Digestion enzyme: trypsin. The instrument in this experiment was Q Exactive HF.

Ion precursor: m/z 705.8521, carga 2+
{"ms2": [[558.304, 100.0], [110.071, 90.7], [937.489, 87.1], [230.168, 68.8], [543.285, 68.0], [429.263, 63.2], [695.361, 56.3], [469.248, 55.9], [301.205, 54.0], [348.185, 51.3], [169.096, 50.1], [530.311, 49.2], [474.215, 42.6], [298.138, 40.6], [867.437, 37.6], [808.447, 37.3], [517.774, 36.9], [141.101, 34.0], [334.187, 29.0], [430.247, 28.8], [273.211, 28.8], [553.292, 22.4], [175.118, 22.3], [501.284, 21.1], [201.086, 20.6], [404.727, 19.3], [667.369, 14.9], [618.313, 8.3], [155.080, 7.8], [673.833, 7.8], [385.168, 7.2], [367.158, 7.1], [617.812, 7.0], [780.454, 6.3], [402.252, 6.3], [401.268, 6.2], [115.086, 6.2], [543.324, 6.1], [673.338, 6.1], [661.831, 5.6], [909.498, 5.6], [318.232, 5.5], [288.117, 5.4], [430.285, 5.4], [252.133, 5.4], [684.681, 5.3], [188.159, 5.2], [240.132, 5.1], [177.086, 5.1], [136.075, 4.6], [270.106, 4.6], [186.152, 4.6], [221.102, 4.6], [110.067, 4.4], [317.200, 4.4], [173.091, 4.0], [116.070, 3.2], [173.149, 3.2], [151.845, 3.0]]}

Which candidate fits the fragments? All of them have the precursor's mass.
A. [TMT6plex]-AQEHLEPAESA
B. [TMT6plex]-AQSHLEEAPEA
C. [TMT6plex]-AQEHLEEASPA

A, that is, [TMT6plex]-AQEHLEPAESA. Matched b and y ions per candidate: 13 for A, 2 for B and 9 for C.

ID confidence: firm
Fragment matches: 558.304: b3, 110.071: immonium H, 937.489: b6, 230.168: tag ion, 429.263: b2, 695.361: b4, 469.248: b6++, 301.205: b1, 169.096: int PA, 530.311: a3, 474.215: y5, 298.138: int EPA, 808.447: b5, 517.774: b7++, 141.101: int PA-CO, 273.211: a1, 553.292: b8++, 201.086: int AE, 404.727: b5++, 667.369: a4, 618.313: b9++ isotope, 385.168: int PAES, 617.812: b9++, 780.454: a5, 401.268: a2, 909.498: a6, 288.117: y3-H2O, 177.086: y2, 173.091: int AE-CO